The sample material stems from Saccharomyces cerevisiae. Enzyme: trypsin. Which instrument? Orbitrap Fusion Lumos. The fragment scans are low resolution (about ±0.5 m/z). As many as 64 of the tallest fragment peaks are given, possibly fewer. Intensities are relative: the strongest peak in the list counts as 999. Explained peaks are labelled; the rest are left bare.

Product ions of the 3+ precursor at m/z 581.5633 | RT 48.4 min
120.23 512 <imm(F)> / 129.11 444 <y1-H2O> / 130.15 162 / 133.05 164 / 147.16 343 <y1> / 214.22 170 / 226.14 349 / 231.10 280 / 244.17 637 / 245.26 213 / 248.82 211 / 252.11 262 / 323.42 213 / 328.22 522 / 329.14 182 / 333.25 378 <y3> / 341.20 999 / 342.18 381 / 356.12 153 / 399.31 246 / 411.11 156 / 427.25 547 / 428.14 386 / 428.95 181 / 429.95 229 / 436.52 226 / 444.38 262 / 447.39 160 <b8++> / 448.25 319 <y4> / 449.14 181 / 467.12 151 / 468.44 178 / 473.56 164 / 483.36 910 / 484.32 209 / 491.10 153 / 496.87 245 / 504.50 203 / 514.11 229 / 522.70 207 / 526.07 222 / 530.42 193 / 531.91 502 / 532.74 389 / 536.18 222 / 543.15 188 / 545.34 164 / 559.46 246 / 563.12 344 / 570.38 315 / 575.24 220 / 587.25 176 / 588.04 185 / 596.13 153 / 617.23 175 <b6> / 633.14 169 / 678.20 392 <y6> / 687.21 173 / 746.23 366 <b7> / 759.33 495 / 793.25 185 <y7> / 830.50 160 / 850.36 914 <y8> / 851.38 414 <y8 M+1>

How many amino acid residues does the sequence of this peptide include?
16 residues long.

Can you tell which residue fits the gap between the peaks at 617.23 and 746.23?
Between the peaks lies a gap of 129.00, matching glutamate (E), for which the residue mass is 129.04.

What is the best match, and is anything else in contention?
NGKDSDEFGDDDDGEK (prob. 99%)